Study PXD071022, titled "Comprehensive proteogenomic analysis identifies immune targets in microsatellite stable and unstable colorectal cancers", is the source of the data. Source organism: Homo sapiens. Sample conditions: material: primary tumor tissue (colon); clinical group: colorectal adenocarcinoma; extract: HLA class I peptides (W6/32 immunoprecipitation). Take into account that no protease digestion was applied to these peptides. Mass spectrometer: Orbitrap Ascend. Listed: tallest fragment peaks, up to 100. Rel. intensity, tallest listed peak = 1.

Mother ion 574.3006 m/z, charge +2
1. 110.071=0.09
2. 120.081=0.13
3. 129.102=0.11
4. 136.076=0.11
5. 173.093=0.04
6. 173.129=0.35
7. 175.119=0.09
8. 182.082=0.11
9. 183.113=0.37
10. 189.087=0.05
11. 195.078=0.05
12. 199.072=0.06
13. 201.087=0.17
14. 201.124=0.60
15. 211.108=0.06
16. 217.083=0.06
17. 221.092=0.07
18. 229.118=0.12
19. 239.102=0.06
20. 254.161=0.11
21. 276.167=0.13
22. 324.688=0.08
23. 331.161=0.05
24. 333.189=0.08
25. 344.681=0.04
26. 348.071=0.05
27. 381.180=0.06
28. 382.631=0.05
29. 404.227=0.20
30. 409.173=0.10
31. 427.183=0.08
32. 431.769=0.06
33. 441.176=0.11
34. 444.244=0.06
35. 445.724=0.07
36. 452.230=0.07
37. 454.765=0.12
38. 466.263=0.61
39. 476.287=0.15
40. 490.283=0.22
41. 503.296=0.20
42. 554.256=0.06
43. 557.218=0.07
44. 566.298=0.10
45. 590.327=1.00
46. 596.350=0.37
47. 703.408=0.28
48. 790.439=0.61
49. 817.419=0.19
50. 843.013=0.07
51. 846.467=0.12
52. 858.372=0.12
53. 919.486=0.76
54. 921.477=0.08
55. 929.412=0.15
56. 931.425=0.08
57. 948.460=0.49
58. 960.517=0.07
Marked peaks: y1 = 175.119, internal ES-CO = 189.087, internal ES-H2O = 199.072, a2 = 201.124, b2-H2O = 211.108, internal ES = 217.083, b2 = 229.118, y2 = 276.167, y3 = 404.227, b4-H2O = 427.183, y4 = 503.296, y5 = 590.327, y6 = 703.408, y7 = 790.439, y8 = 919.486
Rank 1: EVESLSVQTR
Posterior probability: 99%
Mods: none
Molecular formula: C47H82N14O19
Backbone bonds with an ion: 8 of 9
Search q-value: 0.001
Protein match: CCR4-NOT transcription complex subunit 3 (CNOT3, O75175)
Protein's organism: Homo sapiens
Residues the ladder does not order: E1-V2